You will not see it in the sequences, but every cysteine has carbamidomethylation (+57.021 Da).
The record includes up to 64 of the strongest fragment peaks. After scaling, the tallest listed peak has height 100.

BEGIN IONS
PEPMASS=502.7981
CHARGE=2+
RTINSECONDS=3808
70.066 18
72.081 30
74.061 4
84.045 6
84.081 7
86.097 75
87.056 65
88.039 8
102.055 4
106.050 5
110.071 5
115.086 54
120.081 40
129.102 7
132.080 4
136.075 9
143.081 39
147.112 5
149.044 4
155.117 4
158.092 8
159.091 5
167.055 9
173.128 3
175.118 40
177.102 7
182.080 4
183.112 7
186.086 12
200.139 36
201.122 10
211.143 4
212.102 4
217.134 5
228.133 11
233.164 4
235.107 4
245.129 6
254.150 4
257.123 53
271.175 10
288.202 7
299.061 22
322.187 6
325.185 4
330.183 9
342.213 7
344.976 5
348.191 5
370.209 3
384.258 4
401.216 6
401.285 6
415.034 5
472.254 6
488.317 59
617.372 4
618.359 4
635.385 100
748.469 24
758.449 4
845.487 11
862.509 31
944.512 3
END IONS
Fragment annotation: imm L/I (86.097); imm N (87.056); a2 (115.086); imm F (120.081); b2 (143.081); y1-NH3 (158.092); SL-CO internal (173.128); y1 (175.118); SL-H2O internal (183.112); AN internal (186.086); NL-CO internal (200.139); SL internal (201.122); NL internal (228.133); FS internal (235.107); b3 (257.123); y2-NH3 (271.175); y2 (288.202); a4 (342.213); LFS internal (348.191); b4 (370.209); y3-NH3 (384.258); y3 (401.285); y4 (488.317); y5-H2O (617.372); y5-NH3 (618.359); y5 (635.385); y6 (748.469); y7-NH3 (845.487); y7 (862.509)
Best candidate: AANLFSLLR
Chance of being right: 99%
Also possible: -
Mods: none; Calculated mass: 1003.5815 Da; Intensity explained: 75%; Bonds covered: 7 of 8; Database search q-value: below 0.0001; From protein: Exocyst complex component Sec10-like alpha-helical bundle domain-containing protein (PHATRDRAFT_48959, B7G909); Residues the ladder does not order: none

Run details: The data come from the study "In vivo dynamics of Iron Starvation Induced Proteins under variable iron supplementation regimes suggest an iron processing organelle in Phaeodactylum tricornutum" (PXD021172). Sampled organism(s): Phaeodactylum tricornutum. Experimental condition: material: cells. Digestion of the proteins employed trypsin. The mass spectrometer used for acquisition was Q Exactive Plus.